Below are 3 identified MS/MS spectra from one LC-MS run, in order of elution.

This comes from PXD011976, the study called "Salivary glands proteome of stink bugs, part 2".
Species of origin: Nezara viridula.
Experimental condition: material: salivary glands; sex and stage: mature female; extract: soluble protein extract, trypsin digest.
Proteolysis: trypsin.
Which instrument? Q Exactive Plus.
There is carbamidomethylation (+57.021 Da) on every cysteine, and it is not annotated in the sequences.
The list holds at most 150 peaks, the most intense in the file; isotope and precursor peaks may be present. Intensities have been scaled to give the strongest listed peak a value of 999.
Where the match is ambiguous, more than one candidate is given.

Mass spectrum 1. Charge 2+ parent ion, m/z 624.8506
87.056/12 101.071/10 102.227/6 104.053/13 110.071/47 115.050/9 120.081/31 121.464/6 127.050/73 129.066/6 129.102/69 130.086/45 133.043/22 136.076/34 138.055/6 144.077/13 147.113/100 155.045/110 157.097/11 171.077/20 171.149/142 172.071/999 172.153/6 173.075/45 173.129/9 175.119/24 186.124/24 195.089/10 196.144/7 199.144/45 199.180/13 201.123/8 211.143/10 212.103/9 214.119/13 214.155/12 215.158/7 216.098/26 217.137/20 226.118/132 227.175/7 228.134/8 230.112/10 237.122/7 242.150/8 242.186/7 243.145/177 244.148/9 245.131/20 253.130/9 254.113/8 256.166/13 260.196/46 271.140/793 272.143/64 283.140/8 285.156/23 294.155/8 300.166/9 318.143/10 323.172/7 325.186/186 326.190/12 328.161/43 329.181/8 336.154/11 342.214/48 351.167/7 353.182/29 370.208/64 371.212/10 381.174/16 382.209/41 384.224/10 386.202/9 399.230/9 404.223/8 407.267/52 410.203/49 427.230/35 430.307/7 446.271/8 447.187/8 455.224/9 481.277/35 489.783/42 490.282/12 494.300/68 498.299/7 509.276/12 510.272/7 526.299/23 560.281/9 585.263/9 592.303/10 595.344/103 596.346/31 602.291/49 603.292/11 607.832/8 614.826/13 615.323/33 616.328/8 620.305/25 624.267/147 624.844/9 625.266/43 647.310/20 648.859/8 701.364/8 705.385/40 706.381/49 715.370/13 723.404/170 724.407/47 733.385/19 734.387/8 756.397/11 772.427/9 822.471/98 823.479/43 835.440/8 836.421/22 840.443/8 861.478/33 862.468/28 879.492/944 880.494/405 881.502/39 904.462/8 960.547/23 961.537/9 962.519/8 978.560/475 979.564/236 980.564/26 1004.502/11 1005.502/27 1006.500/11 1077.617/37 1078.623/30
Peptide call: GNVVGVQTSFIK
Confidence: secure
Other possibilities: none in contention
Modifications: none
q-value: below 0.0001
Peak labels:
Imm-N: 87.056
Imm-Q: 101.071
Imm-F: 120.081
y1-H2O: 129.102
y1-NH3: 130.086
a2: 144.077
y1: 147.113
b2-NH3: 155.045
int. VG: 157.097
int. VV-CO: 171.149
b2: 172.071
int. VV-CO 13C: 172.153
b2 13C: 173.075
int. NV-CO: 186.124
int. VV: 199.144
int. QT-H2O: 212.103
int. NV: 214.119
int. VQ: 228.134
int. QT: 230.112
y2-H2O: 242.186
a3: 243.145
a3 13C: 244.148
b3-H2O: 253.130
b3-NH3: 254.113
int. VVG: 256.166
y2: 260.196
b3: 271.140
b3 13C: 272.143
int. GVQ: 285.156
int. TSF-H2O: 318.143
int. VQT: 329.181
int. TSF: 336.154
a4: 342.214
b4-NH3: 353.182
b4: 370.208
b4 13C: 371.212
int. VGVQ: 384.224
int. GVQT: 386.202
y3: 407.267
b5-NH3: 410.203
b5: 427.230
y9²⁺: 489.783
y9²⁺ 13C: 490.282
y4: 494.300
b6-NH3: 509.276
b6: 526.299
y5: 595.344
y5 13C: 596.346
y6-H2O: 705.385
y6-NH3: 706.381
y6: 723.404
y6 13C: 724.407
y7: 822.471
y7 13C: 823.479
y8-H2O: 861.478
y8-NH3: 862.468
y8: 879.492
y8 13C: 880.494
y8 13C2: 881.502
y9-H2O: 960.547
y9-NH3: 961.537
y9: 978.560
y9 13C: 979.564
y9 13C2: 980.564

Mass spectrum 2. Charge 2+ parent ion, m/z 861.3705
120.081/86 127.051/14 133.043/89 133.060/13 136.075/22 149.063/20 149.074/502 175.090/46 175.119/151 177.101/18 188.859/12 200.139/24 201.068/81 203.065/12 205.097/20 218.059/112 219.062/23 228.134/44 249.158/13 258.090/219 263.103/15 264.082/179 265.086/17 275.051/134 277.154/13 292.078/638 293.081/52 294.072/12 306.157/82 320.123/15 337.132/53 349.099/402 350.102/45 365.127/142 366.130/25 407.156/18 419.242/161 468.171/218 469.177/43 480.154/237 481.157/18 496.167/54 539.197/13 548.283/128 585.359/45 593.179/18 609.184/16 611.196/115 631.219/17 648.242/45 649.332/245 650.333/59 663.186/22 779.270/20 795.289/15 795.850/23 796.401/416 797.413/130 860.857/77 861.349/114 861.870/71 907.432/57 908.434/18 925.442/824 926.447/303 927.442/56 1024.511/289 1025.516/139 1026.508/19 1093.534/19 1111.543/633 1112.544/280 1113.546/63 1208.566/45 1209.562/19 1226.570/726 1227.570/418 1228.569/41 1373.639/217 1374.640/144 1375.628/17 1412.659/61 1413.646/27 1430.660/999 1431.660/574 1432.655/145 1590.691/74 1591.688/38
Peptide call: MCGFDSVEFTELMR
Confidence: secure
Other possibilities: none in contention
Modifications: only the fixed ones
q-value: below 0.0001
Peak labels:
Imm-F: 120.081
Imm-C(cam): 133.043
y1: 175.119
int. GF-CO: 177.101
int. DS: 203.065
int. GF: 205.097
int. CG: 218.059
int. CG 13C: 219.062
int. FD: 263.103
a2: 264.082
a2 13C: 265.086
b2: 292.078
b2 13C: 293.081
y2: 306.157
int. GFD: 320.123
b3: 349.099
b3 13C: 350.102
int. CGF: 365.127
int. CGF 13C: 366.130
int. GFDS: 407.156
y3: 419.242
a4: 468.171
a4 13C: 469.177
int. CGFD: 480.154
int. CGFD 13C: 481.157
b4: 496.167
y4: 548.283
b5-H2O: 593.179
b5: 611.196
y5: 649.332
y5 13C: 650.333
y13²⁺: 795.850
y6: 796.401
y7-H2O: 907.432
y7-H2O 13C: 908.434
y7: 925.442
y7 13C: 926.447
y7 13C2: 927.442
y8: 1024.511
y8 13C: 1025.516
y9-H2O: 1093.534
y9: 1111.543
y9 13C: 1112.544
y9 13C2: 1113.546
y10-H2O: 1208.566
y10-H2O 13C: 1209.562
y10: 1226.570
y10 13C: 1227.570
y10 13C2: 1228.569
y11: 1373.639
y11 13C: 1374.640
y12-H2O: 1412.659
y12: 1430.660
y12 13C: 1431.660
y12 13C2: 1432.655
y13: 1590.691
y13 13C: 1591.688

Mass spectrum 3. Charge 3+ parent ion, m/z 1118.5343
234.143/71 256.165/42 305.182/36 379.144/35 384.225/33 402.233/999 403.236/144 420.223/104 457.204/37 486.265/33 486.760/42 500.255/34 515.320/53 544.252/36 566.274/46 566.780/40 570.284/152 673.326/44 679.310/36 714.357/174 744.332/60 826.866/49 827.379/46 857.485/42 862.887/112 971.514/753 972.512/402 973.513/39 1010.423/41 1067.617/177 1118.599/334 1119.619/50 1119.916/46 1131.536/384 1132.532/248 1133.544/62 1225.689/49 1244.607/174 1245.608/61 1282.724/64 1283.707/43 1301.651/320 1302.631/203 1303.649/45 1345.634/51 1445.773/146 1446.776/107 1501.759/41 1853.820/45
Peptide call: AAIAGCGISQSDLTCFAESLGLCPGSGSALPASK
Confidence: probable
Other possibilities: none in contention
Modifications: only the fixed ones
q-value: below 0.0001
Peak labels:
y2: 234.143
b3: 256.165
y3: 305.182
int. CFA: 379.144
b5: 384.225
y4: 402.233
y4 13C: 403.236
int. PGSGSA: 457.204
y11²⁺: 486.265
y5: 515.320
b6: 544.252
y12²⁺: 566.274
y12²⁺ 13C: 566.780
b8: 714.357
y11: 971.514
y11 13C: 972.512
y11 13C2: 973.513
y12: 1131.536
y12 13C: 1132.532
y12 13C2: 1133.544
b13: 1244.607
b13 13C: 1245.608
y14: 1301.651
b14: 1345.634
y16: 1501.759